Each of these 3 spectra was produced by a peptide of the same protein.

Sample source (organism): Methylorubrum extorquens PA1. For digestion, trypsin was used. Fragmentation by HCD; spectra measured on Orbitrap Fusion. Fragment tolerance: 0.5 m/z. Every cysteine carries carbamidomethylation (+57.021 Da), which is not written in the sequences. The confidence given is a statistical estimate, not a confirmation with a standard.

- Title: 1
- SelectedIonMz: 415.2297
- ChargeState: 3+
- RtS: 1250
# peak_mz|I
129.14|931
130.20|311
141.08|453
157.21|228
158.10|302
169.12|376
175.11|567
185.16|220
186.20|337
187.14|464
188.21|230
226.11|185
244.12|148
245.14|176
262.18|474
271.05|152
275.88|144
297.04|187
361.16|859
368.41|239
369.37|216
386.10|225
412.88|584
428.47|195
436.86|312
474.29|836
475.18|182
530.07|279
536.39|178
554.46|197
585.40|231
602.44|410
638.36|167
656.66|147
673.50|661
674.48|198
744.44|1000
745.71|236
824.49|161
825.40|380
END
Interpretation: ANADKAAQLVSR
How sure: 99%
Peak identities: 157.21 [y1-H2O], 158.10 [a2], 169.12 [b2-NH3], 175.11 [y1], 186.20 [b2], 244.12 [y2-H2O], 245.14 [y2-NH3], 262.18 [y2], 361.16 [y3], 436.86 [y8 2+], 474.29 [y4], 475.18 [y4 iso1], 530.07 [y10 2+], 585.40 [y5-NH3], 602.44 [y5], 673.50 [y6], 674.48 [y6 iso1], 744.44 [y7]

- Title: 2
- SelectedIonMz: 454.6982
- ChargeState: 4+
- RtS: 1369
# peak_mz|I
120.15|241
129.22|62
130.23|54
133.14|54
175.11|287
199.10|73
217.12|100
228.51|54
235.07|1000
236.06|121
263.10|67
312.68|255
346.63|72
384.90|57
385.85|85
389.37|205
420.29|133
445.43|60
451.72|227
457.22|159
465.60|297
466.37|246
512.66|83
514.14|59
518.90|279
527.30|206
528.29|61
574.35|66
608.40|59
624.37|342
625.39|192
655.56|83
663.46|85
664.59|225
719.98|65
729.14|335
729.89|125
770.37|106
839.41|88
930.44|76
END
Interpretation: DFPEEREECPAGSHR
How sure: 99%
Peak identities: 120.15 [immonium F], 175.11 [y1], 228.51 [y4 2+], 235.07 [a2], 263.10 [b2], 312.68 [y6 2+], 457.22 [y8 2+], 518.90 [y13 3+], 527.30 [y5], 528.29 [y5 iso1], 624.37 [y6], 655.56 [y11-H2O 2+], 664.59 [y11 2+], 719.98 [y12-H2O 2+], 729.14 [y12 2+]

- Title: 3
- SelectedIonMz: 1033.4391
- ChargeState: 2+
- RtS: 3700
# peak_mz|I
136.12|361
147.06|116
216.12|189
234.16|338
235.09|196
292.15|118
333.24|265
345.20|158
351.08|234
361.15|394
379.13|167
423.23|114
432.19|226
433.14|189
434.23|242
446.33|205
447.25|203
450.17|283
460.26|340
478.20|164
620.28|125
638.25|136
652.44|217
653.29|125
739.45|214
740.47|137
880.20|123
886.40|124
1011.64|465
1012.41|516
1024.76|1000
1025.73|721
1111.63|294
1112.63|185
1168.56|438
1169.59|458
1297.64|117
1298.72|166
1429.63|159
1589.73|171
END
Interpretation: GGTYVCMEGPQFSSMAESK
How sure: 99%
Peak identities: 136.12 [immonium Y], 147.06 [y1], 216.12 [b3], 234.16 [y2], 345.20 [y3-H2O], 361.15 [b4-H2O], 379.13 [b4], 434.23 [y4], 450.17 [a5], 460.26 [b5-H2O], 478.20 [b5], 620.28 [b6-H2O], 638.25 [b6], 652.44 [y6], 739.45 [y7], 886.40 [y8], 1024.76 [parent-H2O 2+], 1111.63 [y10], 1112.63 [y10 iso1], 1168.56 [y11], 1297.64 [y12]

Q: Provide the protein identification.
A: S-methyl-5'-thioadenosine phosphorylase (mtnP, A0AAX3WB10).

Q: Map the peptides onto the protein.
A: GGTYVCMEGPQFSSMAESK (155-173), ANADKAAQLVSR (231-242), DFPEEREECPAGSHR (246-260).

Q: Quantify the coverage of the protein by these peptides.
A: Coverage: 46 of 291 residues, 16%.